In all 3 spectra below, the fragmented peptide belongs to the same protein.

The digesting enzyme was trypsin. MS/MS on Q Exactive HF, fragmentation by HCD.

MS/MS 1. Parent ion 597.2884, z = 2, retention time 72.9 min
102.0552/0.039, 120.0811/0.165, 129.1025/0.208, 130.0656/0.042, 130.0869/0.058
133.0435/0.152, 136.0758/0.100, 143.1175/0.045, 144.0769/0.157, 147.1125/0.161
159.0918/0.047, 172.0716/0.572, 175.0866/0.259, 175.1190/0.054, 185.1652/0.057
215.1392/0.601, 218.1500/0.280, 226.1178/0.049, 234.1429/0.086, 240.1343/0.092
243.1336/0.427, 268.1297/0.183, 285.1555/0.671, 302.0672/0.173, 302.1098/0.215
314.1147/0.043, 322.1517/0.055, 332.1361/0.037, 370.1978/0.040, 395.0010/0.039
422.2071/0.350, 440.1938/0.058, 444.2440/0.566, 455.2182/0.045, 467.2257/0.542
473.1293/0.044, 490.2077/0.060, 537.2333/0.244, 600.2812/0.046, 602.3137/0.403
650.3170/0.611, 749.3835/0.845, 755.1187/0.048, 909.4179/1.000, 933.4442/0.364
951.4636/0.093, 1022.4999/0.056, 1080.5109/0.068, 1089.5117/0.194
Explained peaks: 147.1125 -> y_1 +K; 234.1429 -> y_2 +S; 422.2071 -> y_4 +GM; 537.2333 -> y_5 +D; 650.3170 -> y_6 +L; 749.3835 -> y_7 +V; 909.4179 -> y_8 +C(+57.02); 1022.4999 -> y_9 +L; 172.0716 -> b_2 +NG; 285.1555 -> b_3 +L; 129.1025 -> y_1-H2O; 130.0869 -> y_1-NH3; 268.1297 -> b_3-NH3; 144.0769 -> a_2; 133.0435 -> imm(C(cam))
Putative IDs:
1. NGLC(+57.02)VLDGMSK [almost certain]

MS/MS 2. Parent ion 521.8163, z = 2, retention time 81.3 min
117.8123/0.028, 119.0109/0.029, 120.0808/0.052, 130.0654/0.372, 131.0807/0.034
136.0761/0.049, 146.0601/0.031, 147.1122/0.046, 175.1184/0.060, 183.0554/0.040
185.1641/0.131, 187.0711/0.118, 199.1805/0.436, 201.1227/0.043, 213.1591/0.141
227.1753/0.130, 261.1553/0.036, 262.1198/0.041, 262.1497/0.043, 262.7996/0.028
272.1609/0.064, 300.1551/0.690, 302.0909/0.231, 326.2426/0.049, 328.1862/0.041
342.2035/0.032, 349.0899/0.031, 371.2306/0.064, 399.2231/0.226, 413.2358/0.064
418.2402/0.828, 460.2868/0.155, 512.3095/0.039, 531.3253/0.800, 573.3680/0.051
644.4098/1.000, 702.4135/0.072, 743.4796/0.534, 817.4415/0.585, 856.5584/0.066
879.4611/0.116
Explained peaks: 175.1184 -> y_1 +R; 262.1497 -> y_2 +S; 418.2402 -> y_4 +GV; 531.3253 -> y_5 +L; 644.4098 -> y_6 +L; 743.4796 -> y_7 +V; 856.5584 -> y_8 +I; 187.0711 -> b_2 +AD; 300.1551 -> b_3 +I; 399.2231 -> b_4 +V; 512.3095 -> b_5 +L; 272.1609 -> a_3; 371.2306 -> a_4; 185.1641 -> int. IV-CO; 213.1591 -> int. IV; 326.2426 -> int. IVL; 328.1862 -> int. DIV
Putative IDs:
1. ADIVLLGVSR [almost certain]
Likely also present: LIDELTALR, 2+, precursor 522.31. Ions: 227.1753 -> b_2; 342.2035 -> b_3; 460.2868 -> y_4; 573.3680 -> y_5; 702.4135 -> y_6; 817.4415 -> y_7

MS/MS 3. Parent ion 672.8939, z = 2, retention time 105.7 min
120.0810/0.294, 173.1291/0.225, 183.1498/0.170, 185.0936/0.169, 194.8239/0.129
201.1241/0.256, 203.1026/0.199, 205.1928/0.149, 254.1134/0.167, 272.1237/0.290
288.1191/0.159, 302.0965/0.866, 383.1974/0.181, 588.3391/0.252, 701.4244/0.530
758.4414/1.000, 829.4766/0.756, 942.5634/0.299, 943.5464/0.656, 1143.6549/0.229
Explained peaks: 588.3391 -> y_5; 701.4244 -> y_6 +I; 758.4414 -> y_7 +G; 829.4766 -> y_8 +A; 942.5634 -> y_9 +L; 203.1026 -> b_2 +TT; 201.1241 -> y_2-NH3; 185.0936 -> b_2-H2O; 272.1237 -> b_3-H2O
Putative IDs:
1. TTSLLAGILEQAK [highly likely]

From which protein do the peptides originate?
Putative pyruvate, phosphate dikinase regulatory protein (BSQ49_06555, A0A3Q8CDD3, Liquorilactobacillus hordei).

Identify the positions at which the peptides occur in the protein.
TTSLLAGILEQAK (46-58), NGLCVLDGMSK (84-94), ADIVLLGVSR (146-155).

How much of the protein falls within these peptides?
They account for 34 of the protein's 269 residues (13%).